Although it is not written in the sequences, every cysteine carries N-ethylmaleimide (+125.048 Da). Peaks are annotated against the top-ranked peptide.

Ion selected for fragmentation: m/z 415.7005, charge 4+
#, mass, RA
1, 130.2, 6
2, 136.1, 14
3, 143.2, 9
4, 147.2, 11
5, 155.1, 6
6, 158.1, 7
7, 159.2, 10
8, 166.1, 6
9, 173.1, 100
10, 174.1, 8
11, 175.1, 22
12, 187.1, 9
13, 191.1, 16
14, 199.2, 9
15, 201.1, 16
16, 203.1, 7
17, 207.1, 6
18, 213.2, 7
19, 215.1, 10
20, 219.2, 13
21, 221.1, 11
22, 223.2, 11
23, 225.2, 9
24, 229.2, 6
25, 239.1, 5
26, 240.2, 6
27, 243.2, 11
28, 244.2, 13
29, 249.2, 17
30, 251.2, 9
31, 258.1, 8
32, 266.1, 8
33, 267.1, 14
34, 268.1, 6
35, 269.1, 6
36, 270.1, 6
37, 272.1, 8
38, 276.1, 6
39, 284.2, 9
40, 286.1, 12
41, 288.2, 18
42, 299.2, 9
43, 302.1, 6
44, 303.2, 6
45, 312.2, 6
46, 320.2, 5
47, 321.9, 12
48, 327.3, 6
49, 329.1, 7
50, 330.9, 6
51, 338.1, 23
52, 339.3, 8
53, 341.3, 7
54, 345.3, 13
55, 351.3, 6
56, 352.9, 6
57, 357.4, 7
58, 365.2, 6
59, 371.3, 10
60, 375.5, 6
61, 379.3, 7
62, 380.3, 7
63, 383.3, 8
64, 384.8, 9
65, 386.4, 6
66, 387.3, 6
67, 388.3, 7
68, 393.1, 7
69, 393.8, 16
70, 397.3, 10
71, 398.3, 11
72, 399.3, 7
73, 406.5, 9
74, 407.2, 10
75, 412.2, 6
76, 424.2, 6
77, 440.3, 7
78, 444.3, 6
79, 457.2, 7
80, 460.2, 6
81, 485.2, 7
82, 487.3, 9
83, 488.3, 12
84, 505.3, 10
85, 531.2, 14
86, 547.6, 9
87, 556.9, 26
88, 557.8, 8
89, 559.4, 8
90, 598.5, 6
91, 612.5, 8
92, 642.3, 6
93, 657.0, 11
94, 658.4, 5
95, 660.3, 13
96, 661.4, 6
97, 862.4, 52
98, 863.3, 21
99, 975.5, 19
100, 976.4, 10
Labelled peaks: y1 +R 175.1, y2 +K 303.2, y3 +C 531.2, y4 +E 660.3, y6 +SD 862.4, y7 +I 975.5, y7²⁺ 488.3, y8²⁺ +H 556.9, y10²⁺ +AE 657.0, b2 +TV 201.1, y1-NH3 158.1, y4-H2O 642.3, a2 173.1, a3 320.2, y4 isotope 661.4, y6 isotope 863.3, y7 isotope 976.4
Best match: TVFAEHISDECKR - 99%
Precursor error: +0.4 ppm
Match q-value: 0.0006
Order not fixed by the main ion series: T1-V2, A4-E5, S8-D9

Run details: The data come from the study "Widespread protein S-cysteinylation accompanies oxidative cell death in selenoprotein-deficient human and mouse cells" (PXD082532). Organisms in this study: Homo sapiens and Mus musculus. Experimental condition: extract: in-gel tryptic digest. enzyme=trypsin. MS instrument: Orbitrap Fusion Lumos | fragmentation: HCD. The fragment scans are low resolution (about ±0.5 m/z).